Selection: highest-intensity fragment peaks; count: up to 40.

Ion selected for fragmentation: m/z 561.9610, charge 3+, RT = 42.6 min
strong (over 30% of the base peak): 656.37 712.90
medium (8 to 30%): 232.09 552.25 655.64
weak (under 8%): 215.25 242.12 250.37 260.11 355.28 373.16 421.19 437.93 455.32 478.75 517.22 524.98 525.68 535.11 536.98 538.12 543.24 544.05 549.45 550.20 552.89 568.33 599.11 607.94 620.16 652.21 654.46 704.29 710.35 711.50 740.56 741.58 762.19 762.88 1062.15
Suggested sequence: C(cam)VLPEEDSGELAK(+6)PK(+6)
Estimated confidence: almost certain
Also possible: none found
Modifications: carbamidomethylation on C1, a heavy SILAC label on K13 and a heavy SILAC label on K15
Formula: C59[13C]12H118N18O26S
Precursor error: +1.4 ppm
Intensity explained: 67%
Backbone bonds with an ion: 6 of 14
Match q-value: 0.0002
Protein's organism: Mus musculus
Ion assignments: 232.09 -> a2 or y2-H2O, 242.12 -> b2-H2O, 260.11 -> b2, 373.16 -> b3, 421.19 -> y8(2+), 455.32 -> y4, 543.24 -> y10(2+), 568.33 -> y5, 656.37 -> y12(2+), 712.90 -> y13(2+)

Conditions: The sample comes from Mus musculus. The sample: strain: TtT/GF; material: cultured cells; silac mix: vehicle (light) and SB431542 TGFβ receptor I inhibitor (heavy); fraction: fraction 4. Proteins were digested with trypsin. Instrument: LTQ Orbitrap. Fragments were measured at unit resolution, so match them within 0.5 m/z.